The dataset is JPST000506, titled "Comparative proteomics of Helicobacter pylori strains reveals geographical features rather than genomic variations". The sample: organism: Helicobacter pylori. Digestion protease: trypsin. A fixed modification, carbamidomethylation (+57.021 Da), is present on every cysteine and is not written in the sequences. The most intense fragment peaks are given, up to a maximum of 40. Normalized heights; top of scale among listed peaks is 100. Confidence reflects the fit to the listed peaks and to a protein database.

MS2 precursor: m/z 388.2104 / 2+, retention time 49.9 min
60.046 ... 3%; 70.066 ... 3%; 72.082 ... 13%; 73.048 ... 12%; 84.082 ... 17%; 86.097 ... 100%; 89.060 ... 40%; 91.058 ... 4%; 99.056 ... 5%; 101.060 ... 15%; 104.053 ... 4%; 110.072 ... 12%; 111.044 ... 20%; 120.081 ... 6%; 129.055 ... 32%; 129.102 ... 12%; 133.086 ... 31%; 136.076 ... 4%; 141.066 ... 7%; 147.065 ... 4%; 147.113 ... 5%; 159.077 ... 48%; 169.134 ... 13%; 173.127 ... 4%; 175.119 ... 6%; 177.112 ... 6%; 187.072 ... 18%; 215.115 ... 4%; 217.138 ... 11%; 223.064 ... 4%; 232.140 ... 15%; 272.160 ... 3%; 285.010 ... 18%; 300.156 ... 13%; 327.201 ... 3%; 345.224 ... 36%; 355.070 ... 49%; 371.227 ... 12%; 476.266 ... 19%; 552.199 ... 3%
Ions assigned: y(1) +R (175.119) | y(2) +G (232.140) | y(3) +L (345.224) | y(4) +M (476.266) | b(2) +DA (187.072) | b(3) +I (300.156) | y(2)-NH3 (215.115) | a(2) (159.077) | a(3) (272.160) | immonium L/I (86.097) | immonium M (104.053)
Candidates, best first:
  DAIMLGR (70%)
  DALMIGR (25%)